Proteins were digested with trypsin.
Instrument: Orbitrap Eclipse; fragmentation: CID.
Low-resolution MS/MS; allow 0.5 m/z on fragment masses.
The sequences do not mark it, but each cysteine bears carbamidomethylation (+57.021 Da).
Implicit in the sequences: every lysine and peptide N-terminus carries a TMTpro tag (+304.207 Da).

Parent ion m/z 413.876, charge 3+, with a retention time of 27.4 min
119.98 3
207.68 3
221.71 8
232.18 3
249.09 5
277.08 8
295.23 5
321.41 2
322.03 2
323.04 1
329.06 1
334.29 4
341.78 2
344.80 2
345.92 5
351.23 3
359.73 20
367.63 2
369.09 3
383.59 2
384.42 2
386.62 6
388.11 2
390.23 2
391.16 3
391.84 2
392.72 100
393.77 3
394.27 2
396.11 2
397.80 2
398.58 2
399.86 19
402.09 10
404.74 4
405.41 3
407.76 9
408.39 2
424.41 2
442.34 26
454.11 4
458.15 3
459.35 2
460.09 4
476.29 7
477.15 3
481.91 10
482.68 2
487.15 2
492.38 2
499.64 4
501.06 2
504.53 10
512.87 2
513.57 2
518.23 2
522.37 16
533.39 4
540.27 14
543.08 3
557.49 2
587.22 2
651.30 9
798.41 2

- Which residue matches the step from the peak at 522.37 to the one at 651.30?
  Measured gap 128.93 versus residue mass 129.04: a match to glutamate (E).

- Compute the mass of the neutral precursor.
  A neutral mass of 1238.606 Da follows from (m/z − 1.00728) × 3.

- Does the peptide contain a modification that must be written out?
  Yes, the following: oxidation on M6.

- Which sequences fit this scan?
  - HFEEAM(+15.99)R - 98%

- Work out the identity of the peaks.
  b1 442.34; b3^2 359.73; y6^2 399.86; y4 522.37; y5 651.30; b6^2 533.39; imm. F 119.98